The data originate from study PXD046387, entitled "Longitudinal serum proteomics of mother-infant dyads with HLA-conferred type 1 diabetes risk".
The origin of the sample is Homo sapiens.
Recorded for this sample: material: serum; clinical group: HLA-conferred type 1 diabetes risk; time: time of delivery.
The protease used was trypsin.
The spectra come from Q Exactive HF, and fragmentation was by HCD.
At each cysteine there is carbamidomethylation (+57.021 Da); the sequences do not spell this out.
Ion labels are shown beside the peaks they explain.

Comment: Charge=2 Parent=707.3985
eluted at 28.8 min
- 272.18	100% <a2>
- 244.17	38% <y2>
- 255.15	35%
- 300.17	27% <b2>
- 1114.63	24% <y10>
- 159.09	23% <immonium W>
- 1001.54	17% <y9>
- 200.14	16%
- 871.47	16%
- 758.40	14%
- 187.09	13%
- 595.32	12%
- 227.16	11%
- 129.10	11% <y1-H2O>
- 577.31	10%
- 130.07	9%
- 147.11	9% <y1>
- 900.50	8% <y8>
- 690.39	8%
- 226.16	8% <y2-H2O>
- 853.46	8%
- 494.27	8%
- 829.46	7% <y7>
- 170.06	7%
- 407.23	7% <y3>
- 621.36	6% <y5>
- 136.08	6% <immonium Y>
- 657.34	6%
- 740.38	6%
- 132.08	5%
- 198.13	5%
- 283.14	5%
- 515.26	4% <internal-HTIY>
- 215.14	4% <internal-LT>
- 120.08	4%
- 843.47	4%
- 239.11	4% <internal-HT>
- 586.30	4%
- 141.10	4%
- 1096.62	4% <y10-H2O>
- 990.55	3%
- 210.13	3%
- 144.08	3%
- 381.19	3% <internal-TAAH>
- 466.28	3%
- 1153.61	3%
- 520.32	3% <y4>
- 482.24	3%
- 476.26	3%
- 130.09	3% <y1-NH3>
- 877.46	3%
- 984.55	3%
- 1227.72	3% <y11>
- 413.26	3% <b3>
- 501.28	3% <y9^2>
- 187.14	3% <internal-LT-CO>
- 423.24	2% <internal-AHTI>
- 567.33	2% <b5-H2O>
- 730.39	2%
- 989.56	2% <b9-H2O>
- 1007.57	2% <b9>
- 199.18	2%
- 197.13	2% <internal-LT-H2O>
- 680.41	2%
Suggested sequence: WILTAAHTIYPK
Probability correct: 50%
Next best: WILTAAHTLYPK - 50%
The sequence fits with Ile and with Leu.